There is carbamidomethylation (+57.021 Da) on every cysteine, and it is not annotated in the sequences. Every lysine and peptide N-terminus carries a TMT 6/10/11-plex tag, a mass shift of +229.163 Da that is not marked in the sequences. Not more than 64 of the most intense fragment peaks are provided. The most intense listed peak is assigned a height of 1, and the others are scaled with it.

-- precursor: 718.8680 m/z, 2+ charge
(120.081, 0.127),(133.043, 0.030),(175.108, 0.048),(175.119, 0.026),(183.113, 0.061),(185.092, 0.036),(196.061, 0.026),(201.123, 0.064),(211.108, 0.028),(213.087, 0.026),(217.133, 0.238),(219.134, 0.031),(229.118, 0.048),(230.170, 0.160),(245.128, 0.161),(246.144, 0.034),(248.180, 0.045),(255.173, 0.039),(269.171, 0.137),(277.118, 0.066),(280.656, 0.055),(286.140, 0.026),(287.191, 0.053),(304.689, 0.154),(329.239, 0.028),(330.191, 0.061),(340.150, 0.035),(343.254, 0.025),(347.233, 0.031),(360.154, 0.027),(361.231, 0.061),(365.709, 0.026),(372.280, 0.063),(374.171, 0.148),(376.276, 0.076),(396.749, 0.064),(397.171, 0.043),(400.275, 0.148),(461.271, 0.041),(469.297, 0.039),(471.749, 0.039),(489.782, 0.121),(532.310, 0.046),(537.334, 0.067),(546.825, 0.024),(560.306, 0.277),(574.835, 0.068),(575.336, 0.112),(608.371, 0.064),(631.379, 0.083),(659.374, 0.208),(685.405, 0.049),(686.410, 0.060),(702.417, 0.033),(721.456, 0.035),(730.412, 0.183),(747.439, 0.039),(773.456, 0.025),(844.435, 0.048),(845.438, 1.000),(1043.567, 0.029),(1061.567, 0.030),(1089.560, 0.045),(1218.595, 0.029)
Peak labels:
120.08: F immonium
133.04: C(cam) immonium
185.09: int DP-CO
201.12: y2-H2O
211.11: int EV-H2O
213.09: int DP
217.13: int PF-CO
219.13: y2
229.12: int EV
230.17: cleaved tag
245.13: int PF
277.12: int FE
286.14: int VAD
287.19: b1
360.15: int DPF
372.28: a2
374.17: int PFE
400.28: b2
532.31: a3
560.31: b3
631.38: a4
659.37: b4
702.42: a5
730.41: b5
845.44: b6
1061.57: a8
1089.56: b8
1218.60: b9
ID: GICVADPFEVT
Confidence in the match: 0.99
Close rivals: nothing close
Modifications: only the fixed ones | Theoretical neutral mass: 1435.7220 Da | Explained intensity: 64% | Bond coverage: 8 of 10 | Taxon: Homo sapiens | Neutral mass: 1435.721 Da | Cleavage: one end was not made by the enzyme

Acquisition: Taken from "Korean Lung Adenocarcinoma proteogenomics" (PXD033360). Species sampled: Homo sapiens. Experimental condition: material: lung tissue; clinical group: never-smoker lung adenocarcinoma without EGFR or ALK alteration; extract: tryptic peptides, high-pH reversed-phase fraction, global proteome; fraction: 10. Proteins were cut into peptides with trypsin. Instrument used: Q Exactive. Fragmentation used: HCD.